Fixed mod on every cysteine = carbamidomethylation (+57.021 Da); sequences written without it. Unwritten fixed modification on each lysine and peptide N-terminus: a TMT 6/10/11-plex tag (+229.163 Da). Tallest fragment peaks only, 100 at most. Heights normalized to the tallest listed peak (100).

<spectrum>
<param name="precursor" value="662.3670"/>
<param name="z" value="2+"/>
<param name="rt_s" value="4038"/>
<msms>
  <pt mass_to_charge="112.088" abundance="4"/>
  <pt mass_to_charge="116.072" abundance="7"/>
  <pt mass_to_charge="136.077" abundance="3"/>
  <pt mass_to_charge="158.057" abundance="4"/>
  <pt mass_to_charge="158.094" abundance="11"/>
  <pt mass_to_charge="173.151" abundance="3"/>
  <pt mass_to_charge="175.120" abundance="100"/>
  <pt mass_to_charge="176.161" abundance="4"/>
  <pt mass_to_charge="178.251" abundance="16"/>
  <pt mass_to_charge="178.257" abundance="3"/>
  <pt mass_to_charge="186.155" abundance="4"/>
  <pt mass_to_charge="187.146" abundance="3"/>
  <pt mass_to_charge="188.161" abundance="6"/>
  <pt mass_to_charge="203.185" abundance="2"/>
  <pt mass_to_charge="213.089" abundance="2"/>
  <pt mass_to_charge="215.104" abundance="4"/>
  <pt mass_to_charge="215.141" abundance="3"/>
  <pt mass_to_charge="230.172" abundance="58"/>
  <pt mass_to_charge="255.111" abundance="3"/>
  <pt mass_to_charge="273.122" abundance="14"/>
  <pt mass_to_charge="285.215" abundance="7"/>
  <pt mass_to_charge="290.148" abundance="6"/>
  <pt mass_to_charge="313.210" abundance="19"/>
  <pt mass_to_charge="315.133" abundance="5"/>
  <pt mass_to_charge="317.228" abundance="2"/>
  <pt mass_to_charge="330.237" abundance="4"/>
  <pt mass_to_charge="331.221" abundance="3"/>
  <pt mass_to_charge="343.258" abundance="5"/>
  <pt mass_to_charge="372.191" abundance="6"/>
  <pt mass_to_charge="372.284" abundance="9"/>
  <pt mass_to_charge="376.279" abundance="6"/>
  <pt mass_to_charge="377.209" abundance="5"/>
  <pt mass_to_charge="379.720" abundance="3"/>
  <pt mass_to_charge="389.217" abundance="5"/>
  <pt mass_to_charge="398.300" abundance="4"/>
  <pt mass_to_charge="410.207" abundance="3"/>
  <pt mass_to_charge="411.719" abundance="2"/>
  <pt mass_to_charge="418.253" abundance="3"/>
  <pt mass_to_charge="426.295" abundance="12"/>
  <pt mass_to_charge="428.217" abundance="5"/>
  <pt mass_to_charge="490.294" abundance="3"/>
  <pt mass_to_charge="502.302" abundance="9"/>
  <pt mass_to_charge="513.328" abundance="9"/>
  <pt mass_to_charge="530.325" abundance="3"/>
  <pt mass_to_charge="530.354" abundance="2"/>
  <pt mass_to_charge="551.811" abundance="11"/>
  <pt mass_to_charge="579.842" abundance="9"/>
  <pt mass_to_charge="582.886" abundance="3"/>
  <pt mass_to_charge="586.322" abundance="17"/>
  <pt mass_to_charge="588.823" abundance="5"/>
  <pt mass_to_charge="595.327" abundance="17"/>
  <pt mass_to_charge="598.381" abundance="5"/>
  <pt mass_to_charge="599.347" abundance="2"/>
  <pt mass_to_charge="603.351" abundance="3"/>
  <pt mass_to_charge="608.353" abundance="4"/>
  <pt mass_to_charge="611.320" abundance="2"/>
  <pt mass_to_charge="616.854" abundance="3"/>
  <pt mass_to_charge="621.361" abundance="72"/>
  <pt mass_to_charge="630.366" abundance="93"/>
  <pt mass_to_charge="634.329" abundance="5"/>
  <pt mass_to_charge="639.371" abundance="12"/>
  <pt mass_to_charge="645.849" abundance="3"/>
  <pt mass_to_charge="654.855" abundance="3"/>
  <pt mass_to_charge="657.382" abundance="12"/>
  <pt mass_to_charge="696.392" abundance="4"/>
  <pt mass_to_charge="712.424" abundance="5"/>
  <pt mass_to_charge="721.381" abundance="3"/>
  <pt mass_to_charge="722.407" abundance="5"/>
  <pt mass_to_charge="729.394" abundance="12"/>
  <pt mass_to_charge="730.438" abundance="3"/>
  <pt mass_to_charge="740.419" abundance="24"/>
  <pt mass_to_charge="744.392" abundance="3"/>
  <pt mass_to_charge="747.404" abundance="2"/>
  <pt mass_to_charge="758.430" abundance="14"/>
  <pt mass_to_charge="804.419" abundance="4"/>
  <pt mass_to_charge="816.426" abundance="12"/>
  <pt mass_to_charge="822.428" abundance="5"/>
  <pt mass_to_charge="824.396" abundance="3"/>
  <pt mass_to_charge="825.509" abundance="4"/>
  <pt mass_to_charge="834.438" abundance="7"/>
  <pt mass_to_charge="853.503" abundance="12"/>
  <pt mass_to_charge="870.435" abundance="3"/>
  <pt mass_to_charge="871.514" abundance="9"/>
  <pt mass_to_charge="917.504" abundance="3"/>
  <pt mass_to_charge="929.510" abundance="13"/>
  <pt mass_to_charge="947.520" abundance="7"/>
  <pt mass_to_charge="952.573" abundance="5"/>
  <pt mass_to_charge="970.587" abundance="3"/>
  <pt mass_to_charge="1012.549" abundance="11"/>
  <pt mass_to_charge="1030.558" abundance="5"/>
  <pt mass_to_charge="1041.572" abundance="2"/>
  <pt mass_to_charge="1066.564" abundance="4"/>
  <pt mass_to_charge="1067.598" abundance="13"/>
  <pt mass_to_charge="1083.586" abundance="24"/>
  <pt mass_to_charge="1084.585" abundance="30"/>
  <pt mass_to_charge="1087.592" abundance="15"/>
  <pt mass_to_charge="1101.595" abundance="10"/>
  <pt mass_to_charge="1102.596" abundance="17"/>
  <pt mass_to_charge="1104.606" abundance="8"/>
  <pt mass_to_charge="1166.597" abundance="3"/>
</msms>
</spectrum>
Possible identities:
#1 M[+31.9898]LSQTIVDR	0.85
Precursor error: +9.6 ppm
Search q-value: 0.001
Protein match: D-lactate dehydrogenase (Cytochrome) (Dhaf_4382, B8FVI5)
Location: 1-9
Taxon: Desulfitobacterium hafniense
Peak annotations: 112.09 is imm R-NH3, 158.09 is y1-NH3, 175.12 is y1, 230.17 is whole tag, 273.12 is y2-NH3, 290.15 is y2, 372.19 is y3-NH3, 389.22 is y3, 502.30 is y4, 586.32 is y5-NH3, 603.35 is y5, 721.38 is b4, 804.42 is b5-H2O, 822.43 is b5, 917.50 is b6-H2O

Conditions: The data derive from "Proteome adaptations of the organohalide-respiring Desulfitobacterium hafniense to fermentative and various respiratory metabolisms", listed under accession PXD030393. The material is from Desulfitobacterium hafniense DCB-2. The sample: strain: DCB-2; material: cells; extract: OFF-Gel peptide fraction; fraction: 06. Protein digestion was performed with trypsin. Acquired on Orbitrap Fusion Lumos with HCD.